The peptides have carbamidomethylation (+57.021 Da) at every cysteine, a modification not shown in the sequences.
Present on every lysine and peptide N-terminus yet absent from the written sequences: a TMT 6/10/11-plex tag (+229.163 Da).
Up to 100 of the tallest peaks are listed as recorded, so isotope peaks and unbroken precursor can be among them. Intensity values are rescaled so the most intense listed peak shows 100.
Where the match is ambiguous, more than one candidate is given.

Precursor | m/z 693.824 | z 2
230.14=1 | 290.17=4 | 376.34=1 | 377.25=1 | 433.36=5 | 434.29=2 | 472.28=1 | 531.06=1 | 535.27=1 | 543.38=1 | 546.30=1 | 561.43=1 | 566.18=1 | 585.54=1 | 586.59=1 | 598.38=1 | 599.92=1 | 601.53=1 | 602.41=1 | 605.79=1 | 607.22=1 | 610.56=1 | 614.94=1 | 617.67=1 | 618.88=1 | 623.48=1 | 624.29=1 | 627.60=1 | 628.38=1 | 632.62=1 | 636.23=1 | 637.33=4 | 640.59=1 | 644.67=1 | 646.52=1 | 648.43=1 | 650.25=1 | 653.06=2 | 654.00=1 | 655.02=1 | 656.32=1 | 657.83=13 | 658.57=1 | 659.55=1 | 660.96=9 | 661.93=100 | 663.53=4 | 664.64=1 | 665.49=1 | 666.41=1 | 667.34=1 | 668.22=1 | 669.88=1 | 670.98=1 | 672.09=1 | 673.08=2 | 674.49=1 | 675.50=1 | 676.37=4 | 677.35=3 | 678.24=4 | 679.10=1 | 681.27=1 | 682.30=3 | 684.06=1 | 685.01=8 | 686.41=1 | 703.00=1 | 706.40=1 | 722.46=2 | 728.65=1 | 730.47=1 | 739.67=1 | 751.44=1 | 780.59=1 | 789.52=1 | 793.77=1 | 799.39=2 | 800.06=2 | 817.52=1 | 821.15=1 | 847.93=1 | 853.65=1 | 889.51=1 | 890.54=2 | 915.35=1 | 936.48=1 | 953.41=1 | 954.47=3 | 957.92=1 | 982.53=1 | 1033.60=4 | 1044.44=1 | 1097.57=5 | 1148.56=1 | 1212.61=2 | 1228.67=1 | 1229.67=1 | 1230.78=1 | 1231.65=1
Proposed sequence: IEAYM[Oxidation]EDDR - 0.90
Modified residues: oxidation on M5 | Formula: C55[13C]4H92N13[15N]O22S | Calculated monoisotopic mass: 1385.6336 Da | Intensity explained: 8% | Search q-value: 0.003 | Species: Homo sapiens | Residues whose order the peaks leave open: I1-D7, D8-R9
Identified fragments: 290.17 y2; 685.01 p-H2O²⁺; 954.47 a6; 1097.57 b7

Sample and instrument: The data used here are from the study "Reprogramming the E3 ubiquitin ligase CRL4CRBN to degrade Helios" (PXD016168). Species of origin: Homo sapiens. Conditions of this sample: run type: fraction series; strain: Jurkat; material: cells; health: T-cell acute lymphoblastic leukemia cell line; time: 4 hours; tmt channels: vehicle (DMSO) x3, ALV1 1 µM, ALV2 1 µM; fraction: 16. Digested with trypsin. Recorded with CID fragmentation (instrument: Orbitrap Fusion Lumos). Fragments were measured at unit resolution, so match them within 0.5 m/z.